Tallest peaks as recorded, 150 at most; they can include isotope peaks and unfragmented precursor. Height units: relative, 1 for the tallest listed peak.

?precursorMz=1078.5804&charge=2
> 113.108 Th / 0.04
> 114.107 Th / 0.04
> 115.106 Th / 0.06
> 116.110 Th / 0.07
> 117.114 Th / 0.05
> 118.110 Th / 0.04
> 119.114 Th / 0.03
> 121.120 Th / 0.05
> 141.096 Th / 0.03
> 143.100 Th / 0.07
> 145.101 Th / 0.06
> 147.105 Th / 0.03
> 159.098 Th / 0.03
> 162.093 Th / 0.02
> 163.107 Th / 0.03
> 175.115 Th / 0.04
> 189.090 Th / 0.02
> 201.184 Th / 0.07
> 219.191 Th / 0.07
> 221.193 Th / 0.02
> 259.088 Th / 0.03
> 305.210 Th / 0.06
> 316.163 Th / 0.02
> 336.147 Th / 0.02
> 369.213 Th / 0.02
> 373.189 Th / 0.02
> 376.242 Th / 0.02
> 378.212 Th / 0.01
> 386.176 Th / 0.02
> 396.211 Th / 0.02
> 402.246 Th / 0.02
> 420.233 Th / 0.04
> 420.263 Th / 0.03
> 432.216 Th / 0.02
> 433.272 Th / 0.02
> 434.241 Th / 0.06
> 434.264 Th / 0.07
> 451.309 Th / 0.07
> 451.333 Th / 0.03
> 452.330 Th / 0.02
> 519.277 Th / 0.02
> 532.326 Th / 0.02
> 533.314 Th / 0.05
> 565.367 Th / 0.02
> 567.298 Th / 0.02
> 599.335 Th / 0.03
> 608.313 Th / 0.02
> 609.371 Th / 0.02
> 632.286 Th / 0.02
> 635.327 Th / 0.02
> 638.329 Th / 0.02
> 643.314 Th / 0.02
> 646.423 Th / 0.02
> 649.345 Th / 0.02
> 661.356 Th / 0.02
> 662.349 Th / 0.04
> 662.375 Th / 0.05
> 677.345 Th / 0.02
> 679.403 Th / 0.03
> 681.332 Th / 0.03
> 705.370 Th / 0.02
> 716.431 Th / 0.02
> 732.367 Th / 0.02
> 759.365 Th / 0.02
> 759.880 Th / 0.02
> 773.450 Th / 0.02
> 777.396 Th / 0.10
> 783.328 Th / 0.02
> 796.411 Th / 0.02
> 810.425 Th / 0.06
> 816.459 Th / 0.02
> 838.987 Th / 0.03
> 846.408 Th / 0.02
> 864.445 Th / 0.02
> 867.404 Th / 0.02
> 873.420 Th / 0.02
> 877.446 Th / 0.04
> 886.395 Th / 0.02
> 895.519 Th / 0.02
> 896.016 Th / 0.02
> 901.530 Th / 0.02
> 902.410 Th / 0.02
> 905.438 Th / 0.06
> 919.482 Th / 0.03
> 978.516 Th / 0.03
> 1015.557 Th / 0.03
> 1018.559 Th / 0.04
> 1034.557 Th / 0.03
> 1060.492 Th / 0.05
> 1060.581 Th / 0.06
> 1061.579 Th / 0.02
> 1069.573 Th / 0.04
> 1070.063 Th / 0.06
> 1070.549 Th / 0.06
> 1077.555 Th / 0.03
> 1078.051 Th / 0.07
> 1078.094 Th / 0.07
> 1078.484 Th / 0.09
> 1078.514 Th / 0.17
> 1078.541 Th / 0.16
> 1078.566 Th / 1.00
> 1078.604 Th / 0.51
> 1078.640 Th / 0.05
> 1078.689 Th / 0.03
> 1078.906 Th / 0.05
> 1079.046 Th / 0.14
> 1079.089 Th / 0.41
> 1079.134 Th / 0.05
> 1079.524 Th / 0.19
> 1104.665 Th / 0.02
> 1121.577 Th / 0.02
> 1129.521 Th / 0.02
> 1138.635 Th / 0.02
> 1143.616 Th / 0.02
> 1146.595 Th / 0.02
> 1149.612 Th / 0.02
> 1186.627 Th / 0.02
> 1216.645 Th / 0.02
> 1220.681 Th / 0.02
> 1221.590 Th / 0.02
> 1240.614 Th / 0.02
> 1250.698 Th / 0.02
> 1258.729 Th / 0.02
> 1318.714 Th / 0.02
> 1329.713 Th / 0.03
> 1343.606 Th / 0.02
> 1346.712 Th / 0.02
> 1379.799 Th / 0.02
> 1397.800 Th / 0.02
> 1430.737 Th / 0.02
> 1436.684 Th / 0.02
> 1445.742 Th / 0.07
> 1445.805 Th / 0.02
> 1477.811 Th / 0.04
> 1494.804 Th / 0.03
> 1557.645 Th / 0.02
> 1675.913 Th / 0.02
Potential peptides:
1) (itraq8)-EVEDQLQSLMNNK(itraq8) (prob. 0.99)
Molecular formula: C77[13C]14H154N24[15N]2O31S | Theoretical neutral mass: 2155.1404 Da | Error: +2.7 ppm | Bond coverage: 10 of 12 | Neutral mass: 2155.146 Da | Order not shown by the fragments: S8-L9, N12-K13
Fragment ions:
565.367	y2
679.403	y3
1138.635	y7
1494.804	y10
434.264	b1
533.314	b2
662.375	b3
777.396	b4
905.438	b5
1018.559	b6
1146.595	b7
1346.712	b9
1121.577	y7-NH3
1329.713	b9-NH3
1318.714	a9
1069.573	precursor-H2O^2
1070.063	precursor-NH3^2
113.108	reporter ion
114.107	reporter ion
115.106	reporter ion
116.110	reporter ion
117.114	reporter ion
118.110	reporter ion
119.114	reporter ion
121.120	reporter ion

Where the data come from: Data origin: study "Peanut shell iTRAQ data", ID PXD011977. Source species: Arachis hypogaea. Sample details: run type: fraction series; material: shell; extract: high-pH reversed-phase peptide fraction; itraq channels: mixed treatment conditions. Protease for the digest: trypsin. These spectra were measured on TripleTOF 5600.